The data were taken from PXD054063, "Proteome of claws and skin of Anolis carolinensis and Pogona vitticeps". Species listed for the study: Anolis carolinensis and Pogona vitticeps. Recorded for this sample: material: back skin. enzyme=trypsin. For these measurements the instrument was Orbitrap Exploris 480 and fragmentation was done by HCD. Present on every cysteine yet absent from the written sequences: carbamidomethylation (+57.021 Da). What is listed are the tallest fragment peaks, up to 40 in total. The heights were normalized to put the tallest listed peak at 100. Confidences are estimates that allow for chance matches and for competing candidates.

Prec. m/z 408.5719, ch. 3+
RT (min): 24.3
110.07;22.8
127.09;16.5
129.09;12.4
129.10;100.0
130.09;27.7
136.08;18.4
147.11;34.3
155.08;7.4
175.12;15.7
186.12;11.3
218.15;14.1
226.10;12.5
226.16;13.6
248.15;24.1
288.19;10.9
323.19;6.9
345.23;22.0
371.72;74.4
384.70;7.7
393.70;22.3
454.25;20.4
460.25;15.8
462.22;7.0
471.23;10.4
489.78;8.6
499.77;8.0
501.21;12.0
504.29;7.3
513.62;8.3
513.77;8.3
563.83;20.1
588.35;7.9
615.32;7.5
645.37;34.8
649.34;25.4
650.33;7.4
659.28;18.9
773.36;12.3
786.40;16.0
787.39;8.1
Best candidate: PKIVHSMNVAK, 50% or PKLVHSMNVAK, 50%
Ion assignments under the best match: {"Imm-H": 110.07, "y1-H2O": 129.10, "y1-NH3": 130.09, "y1": 147.11, "y2": 218.15, "b2": 226.16, "b5(2+)": 288.19, "b6-NH3(2+)": 323.19, "y7-H2O(2+)": 384.70, "y7(2+)": 393.70, "b8(2+)": 454.25, "y9(2+)": 499.77, "y10(2+)": 563.83, "b6-NH3": 645.37, "y6": 649.34, "y7": 786.40}